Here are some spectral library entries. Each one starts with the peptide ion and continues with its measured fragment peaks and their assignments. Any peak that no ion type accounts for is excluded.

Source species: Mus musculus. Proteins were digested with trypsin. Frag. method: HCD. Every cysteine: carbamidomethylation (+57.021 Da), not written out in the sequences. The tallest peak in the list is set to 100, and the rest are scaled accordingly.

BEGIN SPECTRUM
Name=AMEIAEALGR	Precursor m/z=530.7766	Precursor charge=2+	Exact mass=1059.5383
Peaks
#1 84.045, 3 Imm-E-18
#2 86.097, 12 Imm-L/I
#3 102.055, 6 Imm-E
#4 104.053, 6 Imm-M
#5 157.133, 2 IA-28 internal
#6 158.092, 3 y1-17
#7 173.092, 2 AE-28 internal
#8 175.090, 100 a2
#9 175.119, 9 y1
#10 185.128, 3 IA internal
#11 201.087, 9 AE internal
#12 203.085, 72 b2
#13 215.113, 3 y2-17
#14 215.139, 15 EI-28 internal
#15 225.123, 2 EI-18 internal
#16 232.140, 16 y2
#17 233.095, 5 ME-28 internal
#18 243.133, 5 EI internal
#19 261.090, 12 ME internal
#20 272.124, 7 AEA internal
#21 296.161, 5 EIA-18 internal
#22 304.132, 3 a3
#23 308.675, 2 y6^2
#24 314.170, 4 EIA internal
#25 328.196, 3 y3-17
#26 332.127, 48 b3
#27 345.224, 11 y3
#28 374.173, 2 MEI internal
#29 385.207, 3 IAEA internal
#30 399.232, 2 y4-17
#31 416.260, 30 y4
#32 445.208, 3 b4
#33 527.296, 4 y5-18
#34 545.304, 34 y5
#35 616.340, 89 y6
#36 729.424, 36 y7
#37 840.459, 5 y8-18
#38 858.465, 31 y8
END SPECTRUM
Confidence: 0.99

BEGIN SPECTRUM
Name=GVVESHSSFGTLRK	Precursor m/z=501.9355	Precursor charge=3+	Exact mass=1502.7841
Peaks
#1 110.071, 35 Imm-H
#2 112.087, 6 Imm-R-17
#3 120.081, 34 Imm-F
#4 129.102, 100 a2
#5 130.086, 11 y1-17
#6 147.113, 22 y1
#7 157.097, 17 b2
#8 516.781, 12 y9^2
#9 560.299, 18 y10^2
#10 574.364, 9 y5
#11 615.812, 14 y11-18^2
#12 624.820, 17 y11^2
#13 674.352, 37 y12^2
#14 721.426, 7 y6
#15 808.459, 8 y7
#16 895.501, 19 y8
END SPECTRUM
Confidence: 0.99

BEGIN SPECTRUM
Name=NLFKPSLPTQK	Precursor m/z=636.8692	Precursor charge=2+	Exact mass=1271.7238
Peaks
#1 101.071, 13 Imm-Q
#2 120.081, 45 Imm-F
#3 129.102, 100 y1-18
#4 130.086, 17 y1-17
#5 147.113, 29 y1
#6 200.139, 56 a2
#7 228.134, 35 b2
#8 258.145, 11 y2-17
#9 275.171, 5 y2
#10 375.201, 22 b3
#11 473.272, 27 y4
#12 770.439, 53 y7
#13 898.539, 10 y8
#14 1045.610, 11 y9
END SPECTRUM
Confidence: 0.99

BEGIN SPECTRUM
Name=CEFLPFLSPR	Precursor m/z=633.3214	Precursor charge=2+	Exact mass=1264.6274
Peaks
#1 102.055, 5 Imm-E
#2 120.081, 37 Imm-F
#3 133.043, 11 a1
#4 173.128, 4 LS-28 internal
#5 175.119, 13 y1
#6 183.112, 3 LS-18 internal
#7 183.149, 5 LP-28 internal
#8 201.123, 5 LS internal
#9 211.143, 3 LP internal
#10 217.133, 4 PF-28 internal
#11 233.164, 13 FL-28 internal
#12 245.128, 5 PF internal
#13 255.146, 5 y2-17
#14 261.159, 4 FL internal
#15 262.085, 22 a2
#16 272.068, 4 b2-18
#17 272.170, 5 y2
#18 290.080, 61 b2
#19 358.707, 5 y6^2
#20 359.204, 9 y3
#21 409.153, 7 a3
#22 419.139, 5 b3-18
#23 437.148, 55 b3
#24 472.285, 5 y4
#25 619.349, 4 y5
#26 699.384, 3 y6-17
#27 716.407, 100 y6
#28 829.492, 17 y7
#29 976.559, 22 y8
END SPECTRUM
Confidence: 0.99